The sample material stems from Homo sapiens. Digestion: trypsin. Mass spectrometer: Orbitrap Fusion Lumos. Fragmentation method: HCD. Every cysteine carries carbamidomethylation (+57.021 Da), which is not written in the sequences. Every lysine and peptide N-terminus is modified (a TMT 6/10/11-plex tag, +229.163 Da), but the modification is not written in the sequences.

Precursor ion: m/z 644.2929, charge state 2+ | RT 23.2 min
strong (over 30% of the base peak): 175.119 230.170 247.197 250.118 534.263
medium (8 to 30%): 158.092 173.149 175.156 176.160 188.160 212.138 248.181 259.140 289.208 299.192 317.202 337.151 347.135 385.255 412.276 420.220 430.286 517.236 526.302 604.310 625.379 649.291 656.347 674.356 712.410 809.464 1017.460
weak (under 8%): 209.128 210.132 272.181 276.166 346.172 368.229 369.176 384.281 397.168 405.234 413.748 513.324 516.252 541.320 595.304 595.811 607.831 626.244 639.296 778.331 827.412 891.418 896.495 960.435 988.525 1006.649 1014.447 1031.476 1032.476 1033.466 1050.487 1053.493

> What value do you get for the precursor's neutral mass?
1286.571 Da, i.e. (m/z − 1.00728) × 2.

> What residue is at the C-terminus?
Residue: arginine (R).

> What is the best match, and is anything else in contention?
S[+79.9663]LEDNGSTR
Probability: 0.99
Also possible: none in contention

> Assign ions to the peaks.
158.092,y1-NH3+
175.119,y1+
230.170,tag ion
259.140,y2-NH3+
276.166,y2+
346.172,y3-NH3+
369.176,a1+
397.168,b1+
412.276,b2-H3PO4+
420.220,y4+
516.252,y5-H2O+
517.236,y5-NH3+
534.263,y5+
541.320,b3-H3PO4+
595.304,precursor-H3PO4++
595.811,precursor-H3PO4++ 13C
639.296,b3+
649.291,y6+
656.347,b4-H3PO4+
778.331,y7+
827.412,b6-H3PO4+
891.418,y8+